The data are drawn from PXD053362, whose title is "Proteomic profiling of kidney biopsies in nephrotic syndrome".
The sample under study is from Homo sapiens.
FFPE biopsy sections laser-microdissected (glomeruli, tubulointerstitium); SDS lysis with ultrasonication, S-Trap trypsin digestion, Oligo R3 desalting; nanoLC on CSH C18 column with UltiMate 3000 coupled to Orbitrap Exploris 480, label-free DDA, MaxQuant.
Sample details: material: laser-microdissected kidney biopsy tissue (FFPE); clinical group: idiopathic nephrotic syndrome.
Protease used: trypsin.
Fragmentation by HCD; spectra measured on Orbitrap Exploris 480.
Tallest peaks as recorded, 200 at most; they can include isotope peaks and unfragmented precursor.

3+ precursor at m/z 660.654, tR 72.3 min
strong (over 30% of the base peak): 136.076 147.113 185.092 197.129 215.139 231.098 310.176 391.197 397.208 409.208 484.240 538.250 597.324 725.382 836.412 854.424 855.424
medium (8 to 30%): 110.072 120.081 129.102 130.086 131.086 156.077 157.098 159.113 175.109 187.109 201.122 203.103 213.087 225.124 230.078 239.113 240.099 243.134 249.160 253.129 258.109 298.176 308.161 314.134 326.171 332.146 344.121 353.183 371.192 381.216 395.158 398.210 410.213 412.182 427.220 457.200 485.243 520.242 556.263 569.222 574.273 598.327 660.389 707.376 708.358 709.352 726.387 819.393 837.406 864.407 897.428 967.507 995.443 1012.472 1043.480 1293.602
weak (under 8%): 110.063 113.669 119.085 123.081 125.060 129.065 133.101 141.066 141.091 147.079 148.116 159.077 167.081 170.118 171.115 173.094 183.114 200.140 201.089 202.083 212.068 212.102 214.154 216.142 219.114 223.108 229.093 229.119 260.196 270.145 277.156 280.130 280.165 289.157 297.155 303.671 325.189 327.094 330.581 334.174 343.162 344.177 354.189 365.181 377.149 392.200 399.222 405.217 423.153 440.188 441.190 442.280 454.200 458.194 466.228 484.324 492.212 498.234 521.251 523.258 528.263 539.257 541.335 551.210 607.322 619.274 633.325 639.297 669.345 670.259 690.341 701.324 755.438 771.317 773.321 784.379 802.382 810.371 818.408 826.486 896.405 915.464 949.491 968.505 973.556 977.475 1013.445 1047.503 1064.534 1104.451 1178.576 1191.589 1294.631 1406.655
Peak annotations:
147.113  y(1)
310.176  y(2)
397.208  y(3)
484.240  y(4)
597.324  y(5)
725.382  y(6)
854.424  y(7)
967.507  y(8)
1064.534  y(9)
1178.576  y(10)
1293.602  y(11)
243.134  b(2)
574.273  b(5)
802.382  b(7)
1013.445  b(9)
129.102  y(1)-H2O
130.086  y(1)-NH3
147.079  y(2)-NH3²⁺
466.228  y(4)-H2O
707.376  y(6)-H2O
708.358  y(6)-NH3
836.412  y(7)-H2O
949.491  y(8)-H2O
1047.503  y(9)-NH3
810.371  y(14)-NH3²⁺
225.124  b(2)-H2O
326.171  b(3)-H2O
427.220  b(4)-H2O
556.263  b(5)-H2O
669.345  b(6)-H2O
784.379  b(7)-H2O
215.139  a(2)
175.109  internal TT-CO
183.114  internal IS-H2O
185.092  internal TT-H2O
201.122  internal IS
202.083  internal DN-CO
203.103  internal TT
212.068  internal NN(-nh3)
213.087  internal TE-H2O
229.119  internal ID
230.078  internal DN
231.098  internal TE
240.099  internal EQ-H2O
258.109  internal EQ
314.134  internal TTE-H2O
327.094  internal DNN(-nh3)
332.146  internal TTE
343.162  internal IDN
353.183  internal IEQ-H2O
371.192  internal IEQ
136.076  Y immonium
148.116  y(1)+i
216.142  a(2)+i
354.189  internal IEQ-H2O+i
398.210  y(3)+i
485.243  y(4)+i
598.327  y(5)+i
726.387  y(6)+i
855.424  y(7)+i
968.505  y(8)+i
Hits:
#1 ELTTEIDNN(-nh3)IEQISSYK: about even, 45%
#2 ELTTEIDN(-nh3)NIEQISSYK: less likely, 25%
#3 anything else: less likely, 30%
The site of the modification is ambiguous.
Measured neutral mass: 1978.940 Da